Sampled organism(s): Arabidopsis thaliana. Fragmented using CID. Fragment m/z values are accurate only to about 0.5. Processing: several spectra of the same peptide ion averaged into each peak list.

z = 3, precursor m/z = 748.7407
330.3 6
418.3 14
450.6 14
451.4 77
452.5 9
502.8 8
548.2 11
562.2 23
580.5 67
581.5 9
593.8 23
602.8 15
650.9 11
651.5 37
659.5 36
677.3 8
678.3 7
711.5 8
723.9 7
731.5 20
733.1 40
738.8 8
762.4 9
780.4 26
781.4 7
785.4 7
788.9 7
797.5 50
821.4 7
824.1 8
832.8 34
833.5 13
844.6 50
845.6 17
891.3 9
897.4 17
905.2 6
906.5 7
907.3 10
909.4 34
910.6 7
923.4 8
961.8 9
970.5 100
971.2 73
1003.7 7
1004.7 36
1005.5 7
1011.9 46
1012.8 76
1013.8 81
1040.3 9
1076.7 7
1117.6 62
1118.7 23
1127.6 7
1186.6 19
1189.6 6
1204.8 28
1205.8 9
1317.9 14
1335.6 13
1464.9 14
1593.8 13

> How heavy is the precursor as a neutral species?
From (m/z − 1.00728) × 3 we get 2243.200 Da.

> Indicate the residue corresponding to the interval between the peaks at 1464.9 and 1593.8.
The observed gap, 128.9, agrees with the residue mass of glutamate (E), 129.0.

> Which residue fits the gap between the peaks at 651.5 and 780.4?
It works out to 128.9, which fits glutamate (E) (residue mass 129.0).

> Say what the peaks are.
418.3 b1, 451.4 y1, 452.5 y1 isotope, 502.8 b6^2+, 580.5 y2, 581.5 y2 isotope, 593.8 b8-H2O^2+, 602.8 b8^2+, 651.5 y3, 659.5 b9-H2O^2+, 723.9 b10-H2O^2+, 731.5 b4, 733.1 b10^2+, 762.4 y4-H2O, 780.4 y4, 781.4 y4 isotope, 797.5 b11^2+, 824.1 b12-H2O^2+, 832.8 b12^2+, 844.6 b5, 845.6 b5 isotope, 897.4 b13^2+, 905.2 y13-H2O^2+, 909.4 y5, 910.6 y5 isotope, 1004.7 b6, 1005.5 b6 isotope, 1117.6 b7, 1118.7 b7 isotope, 1127.6 y7, 1186.6 b8-H2O, 1204.8 b8, 1205.8 b8 isotope, 1317.9 b9-H2O, 1335.6 b9, 1464.9 b10, 1593.8 b11

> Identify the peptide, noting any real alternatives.
(+304.21)-LAELLC(+57.02)LSMEEAEK(+304.21)
Est. probability: 0.99
Runners-up: none close